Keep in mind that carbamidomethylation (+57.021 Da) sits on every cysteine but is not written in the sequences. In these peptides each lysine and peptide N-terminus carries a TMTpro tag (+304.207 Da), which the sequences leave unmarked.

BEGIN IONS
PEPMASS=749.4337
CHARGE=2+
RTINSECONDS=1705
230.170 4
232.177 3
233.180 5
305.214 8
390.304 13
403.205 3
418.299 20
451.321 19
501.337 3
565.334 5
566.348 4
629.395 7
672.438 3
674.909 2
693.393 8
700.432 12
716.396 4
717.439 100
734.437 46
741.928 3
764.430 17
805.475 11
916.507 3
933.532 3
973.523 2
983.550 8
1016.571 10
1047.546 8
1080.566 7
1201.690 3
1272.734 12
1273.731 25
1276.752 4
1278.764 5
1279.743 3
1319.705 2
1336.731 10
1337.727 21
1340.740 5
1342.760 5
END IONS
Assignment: IM(+15.99)QAPADK 99%
Elemental formula: C53[13C]14H114N12[15N]4O19S
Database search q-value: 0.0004
From protein: Importin-9 (Ipo9, Q91YE6)
Position in protein: 654-661
Precursor neutral mass: 1496.853 Da
Termini: one end was not made by the enzyme
Identified fragments: intact tag 305.214, a1 390.304, b1 418.299, y1 451.321, b2-CH4SO 501.337, b2 565.334, y2 566.348, b3-CH4SO 629.395, b3 693.393, b4-CH4SO 700.432, prec-CH4SO++ 717.439, y4 734.437, b4 764.430, y5 805.475, y6-NH3 916.507, y6 933.532, b7-CH4SO 983.550, y7-CH4SO 1016.571, b7 1047.546, y7 1080.566

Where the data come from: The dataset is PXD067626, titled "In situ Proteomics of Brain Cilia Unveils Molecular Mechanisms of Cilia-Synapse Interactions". Source species: Mus musculus. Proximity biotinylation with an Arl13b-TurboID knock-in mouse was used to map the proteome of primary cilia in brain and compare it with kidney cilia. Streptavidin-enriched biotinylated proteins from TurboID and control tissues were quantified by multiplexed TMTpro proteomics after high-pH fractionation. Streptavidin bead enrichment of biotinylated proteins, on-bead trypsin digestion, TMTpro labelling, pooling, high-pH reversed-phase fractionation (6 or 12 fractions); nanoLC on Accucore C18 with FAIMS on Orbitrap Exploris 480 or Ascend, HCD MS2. Sample conditions: extract: streptavidin-enriched biotinylated proteins; fraction: fraction 7. The proteins were cleaved with trypsin. Fragmentation used: HCD.